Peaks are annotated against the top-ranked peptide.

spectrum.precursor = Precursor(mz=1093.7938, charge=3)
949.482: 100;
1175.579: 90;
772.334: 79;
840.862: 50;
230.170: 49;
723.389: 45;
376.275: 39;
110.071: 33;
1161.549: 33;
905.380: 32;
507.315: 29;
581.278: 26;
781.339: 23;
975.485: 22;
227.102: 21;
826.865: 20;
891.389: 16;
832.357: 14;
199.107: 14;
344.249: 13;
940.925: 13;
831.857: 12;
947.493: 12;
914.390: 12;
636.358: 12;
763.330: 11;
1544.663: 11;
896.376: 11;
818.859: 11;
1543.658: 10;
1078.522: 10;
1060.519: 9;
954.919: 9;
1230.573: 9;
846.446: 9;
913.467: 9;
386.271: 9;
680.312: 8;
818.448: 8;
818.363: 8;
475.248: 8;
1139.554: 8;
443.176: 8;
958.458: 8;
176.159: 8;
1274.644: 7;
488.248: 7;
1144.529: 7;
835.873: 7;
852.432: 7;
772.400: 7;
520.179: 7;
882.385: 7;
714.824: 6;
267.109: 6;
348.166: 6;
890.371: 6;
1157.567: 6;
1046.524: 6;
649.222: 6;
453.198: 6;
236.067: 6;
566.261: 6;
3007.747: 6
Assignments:
376.275,y1
507.315,y2
636.358,y3
723.389,y4
852.432,y5
949.482,y6
475.248,y6++
1078.522,y7
1175.579,y8
1274.644,y9
386.271,b1
846.446,b5
975.485,b6
488.248,b6++
1046.524,b7
1161.549,b8
581.278,b8++
1060.519,y7-H2O
1157.567,y8-H2O
958.458,b6-NH3
1144.529,b8-NH3
1230.573,b9-H3PO4
680.312,b10-H3PO4++
818.448,a5
947.493,a6
199.107,internal PE-CO
227.102,internal PE
267.109,internal HE
443.176,internal EPES
453.198,internal PEPE
110.071,Imm-H
230.170,tag ion
Call: [TMT6plex]-RC[Carbamidomethyl]QTAEADS[Phospho]ES[Phospho]DHEVPEPESEMK[TMT6plex] (firm, 99%)
Error: +1.3 ppm; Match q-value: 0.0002; Source protein: Condensin complex subunit 3 (NCAPG, Q9BPX3); Measured neutral mass: 3278.360 Da

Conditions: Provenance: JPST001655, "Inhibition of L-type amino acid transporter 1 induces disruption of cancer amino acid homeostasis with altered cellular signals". The origin of the sample is Homo sapiens. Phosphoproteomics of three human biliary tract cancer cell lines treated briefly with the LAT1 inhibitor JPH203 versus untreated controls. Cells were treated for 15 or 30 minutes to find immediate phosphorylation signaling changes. Sample details: material: biliary tract cancer cells; strain: KKU-100; time: 30 min; extract: Fe(III)-IMAC phosphopeptide enrichment. The sample was digested using trypsin. The mass spectrometer was Q Exactive.